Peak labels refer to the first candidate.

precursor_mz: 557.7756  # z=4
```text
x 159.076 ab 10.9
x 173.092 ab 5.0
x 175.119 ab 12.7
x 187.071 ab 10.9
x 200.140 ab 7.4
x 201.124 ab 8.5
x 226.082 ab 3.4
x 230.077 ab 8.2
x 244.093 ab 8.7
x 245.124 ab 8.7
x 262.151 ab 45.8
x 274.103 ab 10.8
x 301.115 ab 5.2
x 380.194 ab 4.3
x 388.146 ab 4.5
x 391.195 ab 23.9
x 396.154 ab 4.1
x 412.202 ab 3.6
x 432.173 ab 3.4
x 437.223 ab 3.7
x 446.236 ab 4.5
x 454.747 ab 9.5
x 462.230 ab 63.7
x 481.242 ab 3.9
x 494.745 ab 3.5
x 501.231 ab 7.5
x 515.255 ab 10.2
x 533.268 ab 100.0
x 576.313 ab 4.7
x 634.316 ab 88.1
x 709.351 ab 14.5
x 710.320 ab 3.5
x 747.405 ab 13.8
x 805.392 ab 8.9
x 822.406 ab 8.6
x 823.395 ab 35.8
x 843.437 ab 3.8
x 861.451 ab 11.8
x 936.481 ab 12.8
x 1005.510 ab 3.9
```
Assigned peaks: int. SA at 159.076, int. TA at 173.092, y(1) at 175.119, int. GE at 187.071, int. LS at 201.124, int. EN-H2O at 226.082, int. N[+0.9840]N at 230.077, int. EN at 244.093, y(2)-NH3 at 245.124, y(2) at 262.151, int. SGE at 274.103, int. GEN at 301.115, b(3) at 380.194, int. SGEN at 388.146, y(3) at 391.195, b(7)(2+) at 412.202, y(4) at 462.230, b(4) at 481.242, y(5)-H2O at 515.255, y(5) at 533.268, b(5)-H2O at 576.313, y(6) at 634.316, b(6) at 709.351, y(7) at 747.405, b(7)-H2O at 805.392, b(7) at 823.395, y(8)-H2O at 843.437, y(8) at 861.451, b(8) at 936.481, b(9)-H2O at 1005.510
Sequence: LEHTIN[+0.9840]NLSASGENLTAAESR
Match confidence: very likely
Other candidates: LEHTINN[+0.9840]LSASGENLTAAESR, long shot
PTMs: deamidation on N6; Formula: C91H150N28O37; Calculated monoisotopic mass: 2227.0717 Da; Precursor mass error: +0.7 ppm; Explained intensity: 91%; Bond coverage: 13 of 20; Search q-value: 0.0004; Protein: Flagellin (hag, P02968); Location: 242-262; Protein's organism: Bacillus subtilis; Order not shown by the fragments: L1-H3, I5-N6, S9-E13

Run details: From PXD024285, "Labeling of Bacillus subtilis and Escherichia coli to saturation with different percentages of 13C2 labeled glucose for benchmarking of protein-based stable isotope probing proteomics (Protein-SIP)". The study covers Escherichia coli and Bacillus subtilis subsp. subtilis 6051-HGW. Sample conditions: strain: ATCC 6051; material: cells; medium: Bacillus minimal medium with glucose; treatment: glucose-2-13C labeling; dose: 0% 13C2 glucose (natural abundance). Digestion: trypsin. Measured on Q Exactive Plus (HCD).